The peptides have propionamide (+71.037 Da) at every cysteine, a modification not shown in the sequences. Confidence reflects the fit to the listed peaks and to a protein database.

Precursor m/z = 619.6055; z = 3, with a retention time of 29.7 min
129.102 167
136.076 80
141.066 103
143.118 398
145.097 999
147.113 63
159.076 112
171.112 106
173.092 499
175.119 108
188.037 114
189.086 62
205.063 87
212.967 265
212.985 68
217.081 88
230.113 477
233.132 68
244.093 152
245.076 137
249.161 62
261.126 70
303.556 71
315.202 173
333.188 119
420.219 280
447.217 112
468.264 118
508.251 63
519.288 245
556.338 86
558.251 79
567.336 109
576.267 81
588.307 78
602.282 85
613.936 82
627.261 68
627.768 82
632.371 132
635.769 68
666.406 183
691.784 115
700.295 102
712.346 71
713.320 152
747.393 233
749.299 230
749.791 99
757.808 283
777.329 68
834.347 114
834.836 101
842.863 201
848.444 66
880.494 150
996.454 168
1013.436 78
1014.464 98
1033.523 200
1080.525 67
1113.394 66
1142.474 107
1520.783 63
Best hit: TAGIDEQENWHEGKEN (firm)
PTMs: none | Chemical formula: C77H113N23O31 | Theoretical neutral mass: 1855.7973 Da | Precursor mass error: -1.4 ppm | Intensity explained: 50% | Backbone bonds with an ion: 10 of 15 | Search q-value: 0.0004 | Source protein: Cytosol aminopeptidase (LAP3, P00727) | Protein positions: 105-120 | Stretches of unproven order: T1-A2, N9-W10, G13-N16
Peak identities: 143.12 [int(GI-CO)]; 145.10 [a2]; 171.11 [int(GI)]; 173.09 [b2]; 230.11 [b3]; 244.09 [y2-H2O]; 245.08 [y2-NH3]; 447.22 [y4]; 558.25 [y5-H2O]; 576.27 [y5]; 613.94 [p-NH3^3+]; 627.26 [y10-NH3^2+]; 627.77 [y10-NH3^2+ isotope]; 635.77 [y10^2+]; 691.78 [y11-NH3^2+]; 700.30 [y11^2+]; 713.32 [y6]; 749.30 [y12-NH3^2+]; 757.81 [y12^2+]; 834.35 [y14-NH3^2+]; 842.86 [y14^2+]; 1013.44 [y8]; 1142.47 [y9]

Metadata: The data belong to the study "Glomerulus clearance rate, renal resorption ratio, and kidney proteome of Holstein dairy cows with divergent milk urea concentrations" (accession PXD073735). organism=Bos taurus. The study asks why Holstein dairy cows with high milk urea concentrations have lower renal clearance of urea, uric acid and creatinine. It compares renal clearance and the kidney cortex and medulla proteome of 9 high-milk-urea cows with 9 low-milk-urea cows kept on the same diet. Sample details: strain: German Holstein; material: kidney cortex and medulla; medium: total mixed ration, 15% crude protein. Enzymatic digestion was performed using trypsin. The instrument was Q Exactive HF.